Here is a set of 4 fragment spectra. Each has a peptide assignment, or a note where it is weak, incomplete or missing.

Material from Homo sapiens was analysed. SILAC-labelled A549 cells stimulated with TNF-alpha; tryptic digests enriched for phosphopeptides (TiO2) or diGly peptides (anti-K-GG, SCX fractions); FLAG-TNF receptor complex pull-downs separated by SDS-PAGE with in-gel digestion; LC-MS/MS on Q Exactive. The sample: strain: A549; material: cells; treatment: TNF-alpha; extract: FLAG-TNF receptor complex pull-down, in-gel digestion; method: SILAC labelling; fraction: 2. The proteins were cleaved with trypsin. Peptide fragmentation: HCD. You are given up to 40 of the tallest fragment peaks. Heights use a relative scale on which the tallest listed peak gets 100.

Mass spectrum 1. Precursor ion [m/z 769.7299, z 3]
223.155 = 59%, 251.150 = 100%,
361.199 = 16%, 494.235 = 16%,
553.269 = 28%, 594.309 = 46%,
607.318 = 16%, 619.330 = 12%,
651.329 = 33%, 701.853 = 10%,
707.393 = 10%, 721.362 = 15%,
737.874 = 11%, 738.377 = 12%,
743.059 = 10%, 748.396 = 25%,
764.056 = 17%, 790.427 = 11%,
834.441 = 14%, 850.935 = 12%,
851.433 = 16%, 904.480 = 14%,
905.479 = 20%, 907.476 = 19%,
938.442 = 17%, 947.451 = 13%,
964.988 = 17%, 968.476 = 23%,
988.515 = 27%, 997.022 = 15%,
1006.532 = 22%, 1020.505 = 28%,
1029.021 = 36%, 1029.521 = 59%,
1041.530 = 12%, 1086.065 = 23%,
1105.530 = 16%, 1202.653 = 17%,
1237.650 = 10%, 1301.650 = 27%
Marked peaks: y5 (594.309), y6 (707.393), y8 (968.476), y9 (1105.530), y9²⁺ (553.269), y11 (1301.650), y11²⁺ (651.329), y12²⁺ (701.853), y15²⁺ (850.935), y16²⁺ (907.476), y17²⁺ (964.988), y18²⁺ (1029.021), b2 (251.150), b4 (494.235), b5 (607.318), b6 (721.362), b7 (834.441), b8 (905.479), b9 (1006.532), b11 (1202.653), y7-CH4SO (790.427), y9-CH4SO (1041.530), y11-CH4SO (1237.650), y11-CH4SO²⁺ (619.330), y18-CH4SO²⁺ (997.022), y18-NH3²⁺ (1020.505), b3-H2O (361.199), b9-H2O (988.515), a2 (223.155), prec-CH4SO³⁺ (748.396), prec-NH3³⁺ (764.056), y15²⁺ iso1 (851.433), y18²⁺ iso1 (1029.521)
ID: HLQDINIATPVHNM(ox)LPGHQR - confident, 99%
PTMs: oxidation on M14 | Elemental formula: C99H159N33O29S | Calculated mass: 2306.1702 Da | Species: Homo sapiens | Residues the ladder does not order: H1-L2, P10-V11, N13-M14, P16-R20

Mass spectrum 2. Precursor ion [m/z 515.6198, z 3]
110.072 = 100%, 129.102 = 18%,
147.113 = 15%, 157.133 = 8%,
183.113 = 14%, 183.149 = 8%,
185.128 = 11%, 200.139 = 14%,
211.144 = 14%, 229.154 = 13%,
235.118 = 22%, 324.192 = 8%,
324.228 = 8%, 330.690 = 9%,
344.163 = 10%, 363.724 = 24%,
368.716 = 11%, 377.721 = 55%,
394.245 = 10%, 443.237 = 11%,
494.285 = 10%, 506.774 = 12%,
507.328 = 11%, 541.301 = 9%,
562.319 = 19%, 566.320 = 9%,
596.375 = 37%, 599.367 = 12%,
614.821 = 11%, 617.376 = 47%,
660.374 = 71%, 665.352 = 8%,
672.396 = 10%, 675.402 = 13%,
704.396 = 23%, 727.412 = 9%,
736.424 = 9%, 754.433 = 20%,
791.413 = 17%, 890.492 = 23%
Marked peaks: y1 (147.113), y6 (660.374), y6²⁺ (330.690), y7 (791.413), y13²⁺ (704.396), b2 (235.118), b6 (617.376), b7 (754.433), b7²⁺ (377.721), b8²⁺ (443.237), b10²⁺ (541.301), b11²⁺ (614.821), y1-H2O (129.102), y2-H2O (200.139), y6-CH4SO (596.375), y7-CH4SO (727.412), y13-CH4SO²⁺ (672.396), b6-H2O (599.367), b7-H2O (736.424), b7-H2O²⁺ (368.716), prec-CH4SO³⁺ (494.285), internal-PL-CO (183.149), internal-PL (211.144), internal-PLL (324.228), internal-PVM(ox) (344.163), imm(H) (110.072)
ID: HPLLVGHMPVM(ox)VAK - confident, 99%
PTMs: oxidation on M11 | Elemental formula: C70H117N19O16S2 | Calculated mass: 1543.8367 Da | Species: Homo sapiens | Residues the ladder does not order: L3-G6, P9-V10, V12-A13

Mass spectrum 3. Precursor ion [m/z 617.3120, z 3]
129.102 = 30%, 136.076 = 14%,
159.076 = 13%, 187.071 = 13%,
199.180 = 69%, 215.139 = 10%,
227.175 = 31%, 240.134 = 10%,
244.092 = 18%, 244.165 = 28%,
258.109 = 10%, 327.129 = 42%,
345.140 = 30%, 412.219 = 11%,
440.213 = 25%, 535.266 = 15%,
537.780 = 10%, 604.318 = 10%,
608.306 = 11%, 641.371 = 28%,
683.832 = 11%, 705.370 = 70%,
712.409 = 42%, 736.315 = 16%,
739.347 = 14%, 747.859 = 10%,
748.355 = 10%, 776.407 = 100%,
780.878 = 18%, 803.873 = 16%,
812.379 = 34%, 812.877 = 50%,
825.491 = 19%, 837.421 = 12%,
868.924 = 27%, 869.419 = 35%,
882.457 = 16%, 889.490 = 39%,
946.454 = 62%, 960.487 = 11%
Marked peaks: y2 (244.165), y6 (736.315), y8 (946.454), y9²⁺ (537.780), y11²⁺ (683.832), y12²⁺ (747.859), y13²⁺ (812.379), y14²⁺ (868.924), b2 (227.175), y1-H2O (129.102), y8-CH4SO (882.457), y12-NH3²⁺ (739.347), a2 (199.180), imm(Y) (136.076), y12²⁺ iso1 (748.355), y13²⁺ iso1 (812.877), y14²⁺ iso1 (869.419)
ID: ILEQYEKPLSEM(ox)EPK - confident, 99%
PTMs: oxidation on M12 | Elemental formula: C82H132N18O28S | Calculated mass: 1848.9179 Da | Species: Homo sapiens | Residues the ladder does not order: Y5-E6, P8-L9, S10-E13, P14-K15

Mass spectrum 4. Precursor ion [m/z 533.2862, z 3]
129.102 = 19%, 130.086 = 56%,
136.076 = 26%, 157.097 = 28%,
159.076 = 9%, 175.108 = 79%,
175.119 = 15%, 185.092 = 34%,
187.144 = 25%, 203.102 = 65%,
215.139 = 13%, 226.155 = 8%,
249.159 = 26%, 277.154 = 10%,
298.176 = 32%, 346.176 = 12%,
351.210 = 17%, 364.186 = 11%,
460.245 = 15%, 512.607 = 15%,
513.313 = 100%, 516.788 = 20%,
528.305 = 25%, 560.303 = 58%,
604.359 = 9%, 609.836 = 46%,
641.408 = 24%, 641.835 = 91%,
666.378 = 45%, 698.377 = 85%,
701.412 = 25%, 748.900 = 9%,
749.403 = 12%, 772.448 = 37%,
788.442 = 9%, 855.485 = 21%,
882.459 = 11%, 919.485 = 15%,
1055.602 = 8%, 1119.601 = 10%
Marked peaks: y1 (175.119), y4 (513.313), y5 (641.408), y6 (772.448), y7 (919.485), y7²⁺ (460.245), y8²⁺ (516.788), y9 (1119.601), y9²⁺ (560.303), y10²⁺ (641.835), y11²⁺ (698.377), y12²⁺ (748.900), b2 (203.102), y7-CH4SO (855.485), y9-CH4SO (1055.602), y9-CH4SO²⁺ (528.305), y10-CH4SO²⁺ (609.836), y11-CH4SO²⁺ (666.378), b2-H2O (185.092), b3-H2O (298.176), a2 (175.108), internal-TL-CO (187.144), internal-TL (215.139), internal-KP (226.155), internal-LY-CO (249.159), internal-LY (277.154), internal-LYS-H2O (346.176), internal-LYS (364.186), imm(Y) (136.076), y12²⁺ iso1 (749.403)
ID: TTLYSLM(ox)MKPIQR - leaning, 75% or TTLYSLMM(ox)KPIQR - doubtful, 20%
Localization is not certain.
Species: Homo sapiens